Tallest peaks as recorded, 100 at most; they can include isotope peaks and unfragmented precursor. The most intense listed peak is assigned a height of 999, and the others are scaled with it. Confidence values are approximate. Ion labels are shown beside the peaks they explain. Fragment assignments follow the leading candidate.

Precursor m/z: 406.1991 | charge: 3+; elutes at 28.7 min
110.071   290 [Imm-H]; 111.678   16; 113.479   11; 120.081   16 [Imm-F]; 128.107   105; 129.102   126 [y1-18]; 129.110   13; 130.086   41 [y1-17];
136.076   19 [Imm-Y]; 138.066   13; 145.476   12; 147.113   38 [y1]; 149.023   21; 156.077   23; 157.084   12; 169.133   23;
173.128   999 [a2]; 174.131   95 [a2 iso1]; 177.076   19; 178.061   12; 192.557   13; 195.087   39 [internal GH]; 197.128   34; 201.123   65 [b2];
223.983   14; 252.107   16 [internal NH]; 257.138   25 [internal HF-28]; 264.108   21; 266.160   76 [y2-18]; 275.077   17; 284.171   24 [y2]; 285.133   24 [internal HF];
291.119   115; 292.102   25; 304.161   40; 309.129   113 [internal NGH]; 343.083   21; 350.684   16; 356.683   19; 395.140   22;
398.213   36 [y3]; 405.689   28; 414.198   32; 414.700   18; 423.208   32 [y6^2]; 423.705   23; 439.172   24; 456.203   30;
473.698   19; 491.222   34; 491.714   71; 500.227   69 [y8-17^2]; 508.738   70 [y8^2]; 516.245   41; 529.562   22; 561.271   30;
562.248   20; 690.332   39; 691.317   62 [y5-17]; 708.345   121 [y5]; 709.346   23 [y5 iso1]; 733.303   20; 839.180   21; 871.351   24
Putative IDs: {"SINGHFYNHK": "99%"}
Mods: none
Theoretical neutral mass: 1215.5785 Da

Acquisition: Source organism: Homo sapiens. Frag. method: HCD.